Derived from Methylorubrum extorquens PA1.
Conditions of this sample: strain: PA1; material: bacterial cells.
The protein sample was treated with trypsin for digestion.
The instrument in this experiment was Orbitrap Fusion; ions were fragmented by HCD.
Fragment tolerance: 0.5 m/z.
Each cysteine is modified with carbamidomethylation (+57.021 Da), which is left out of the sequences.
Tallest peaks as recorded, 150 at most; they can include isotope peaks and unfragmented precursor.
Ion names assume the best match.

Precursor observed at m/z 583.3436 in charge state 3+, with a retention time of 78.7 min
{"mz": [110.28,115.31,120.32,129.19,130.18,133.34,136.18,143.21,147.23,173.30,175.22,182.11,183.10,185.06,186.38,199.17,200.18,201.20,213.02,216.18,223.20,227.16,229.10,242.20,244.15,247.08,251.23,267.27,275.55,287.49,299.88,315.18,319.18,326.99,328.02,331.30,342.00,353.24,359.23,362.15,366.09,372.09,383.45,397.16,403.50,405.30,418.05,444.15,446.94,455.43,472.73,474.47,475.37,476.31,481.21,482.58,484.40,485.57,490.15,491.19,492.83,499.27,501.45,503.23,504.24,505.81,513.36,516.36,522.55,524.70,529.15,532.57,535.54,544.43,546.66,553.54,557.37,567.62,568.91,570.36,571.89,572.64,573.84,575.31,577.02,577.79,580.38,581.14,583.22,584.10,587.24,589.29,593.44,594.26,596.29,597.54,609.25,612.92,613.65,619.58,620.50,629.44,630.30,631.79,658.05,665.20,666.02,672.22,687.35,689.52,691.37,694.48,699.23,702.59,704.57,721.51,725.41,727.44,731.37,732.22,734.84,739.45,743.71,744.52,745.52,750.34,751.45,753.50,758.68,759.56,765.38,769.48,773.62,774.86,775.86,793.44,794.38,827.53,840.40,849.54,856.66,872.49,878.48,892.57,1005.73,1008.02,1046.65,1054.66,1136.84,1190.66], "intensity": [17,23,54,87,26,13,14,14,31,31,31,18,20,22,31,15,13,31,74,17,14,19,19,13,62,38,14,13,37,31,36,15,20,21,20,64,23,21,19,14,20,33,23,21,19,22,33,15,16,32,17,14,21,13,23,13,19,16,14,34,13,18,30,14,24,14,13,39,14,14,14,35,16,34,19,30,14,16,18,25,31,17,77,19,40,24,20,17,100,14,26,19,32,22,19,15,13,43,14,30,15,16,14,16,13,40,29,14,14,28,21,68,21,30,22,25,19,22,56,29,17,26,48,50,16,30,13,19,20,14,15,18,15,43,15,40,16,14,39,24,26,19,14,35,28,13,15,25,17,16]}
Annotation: 147.23 is y1+, 244.15 is y2+, 331.30 is y3+, 444.15 is y4+, 557.37 is y5+, 694.48 is y6+, 793.44 is y7+, 892.57 is y8+, 446.94 is y8++, 1005.73 is y9+, 1136.84 is y10+, 568.91 is y10++, 731.37 is y13++, 774.86 is y14++, 499.27 is b5+, 1054.66 is b10+, 596.29 is b11++, 129.19 is y1-H2O+, 182.11 is b2-H2O+, 725.41 is b7-H2O+, 110.28 is immonium H, 794.38 is y7+ isotope
ID: KASPDLMLVVHLLSPK - very high
Elemental formula: C80H138N20O21S